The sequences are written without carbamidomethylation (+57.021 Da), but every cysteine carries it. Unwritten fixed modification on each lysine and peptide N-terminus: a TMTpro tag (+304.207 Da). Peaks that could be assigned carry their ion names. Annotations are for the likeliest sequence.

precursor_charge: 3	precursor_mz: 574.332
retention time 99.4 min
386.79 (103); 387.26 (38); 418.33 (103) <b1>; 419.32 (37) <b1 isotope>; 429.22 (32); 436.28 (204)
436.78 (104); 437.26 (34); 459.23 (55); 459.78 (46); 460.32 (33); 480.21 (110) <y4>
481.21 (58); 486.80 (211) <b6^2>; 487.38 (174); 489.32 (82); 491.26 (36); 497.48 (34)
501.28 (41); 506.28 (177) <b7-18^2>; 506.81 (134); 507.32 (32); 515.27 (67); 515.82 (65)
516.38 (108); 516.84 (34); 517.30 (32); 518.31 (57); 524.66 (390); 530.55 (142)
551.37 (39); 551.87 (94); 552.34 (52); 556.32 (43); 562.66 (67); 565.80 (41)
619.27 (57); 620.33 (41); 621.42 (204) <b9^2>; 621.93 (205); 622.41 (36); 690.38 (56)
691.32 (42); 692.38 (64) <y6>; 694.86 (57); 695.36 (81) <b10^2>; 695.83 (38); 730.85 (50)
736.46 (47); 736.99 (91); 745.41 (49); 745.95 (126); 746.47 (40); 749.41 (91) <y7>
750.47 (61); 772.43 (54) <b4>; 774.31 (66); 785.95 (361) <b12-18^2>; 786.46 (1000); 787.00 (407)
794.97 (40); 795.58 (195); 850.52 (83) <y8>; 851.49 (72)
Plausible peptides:
* IPQEVTGLVFTVN | 90%
PTMs: only the fixed ones
Molecular formula: C73[13C]7H130N16[15N]2O23
Cleavages seen: 7 of 12
Observed mass: 1719.974 Da

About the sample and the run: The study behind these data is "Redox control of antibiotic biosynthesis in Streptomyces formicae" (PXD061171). The sample was obtained from Streptomyces formicae. Experimental condition: material: whole-cell biomass; medium: SFM agar; time: 5 days growth. The proteins underwent trypsin digestion. Acquired on Orbitrap Eclipse with CID. MS2 resolution: low (0.5 m/z tolerance).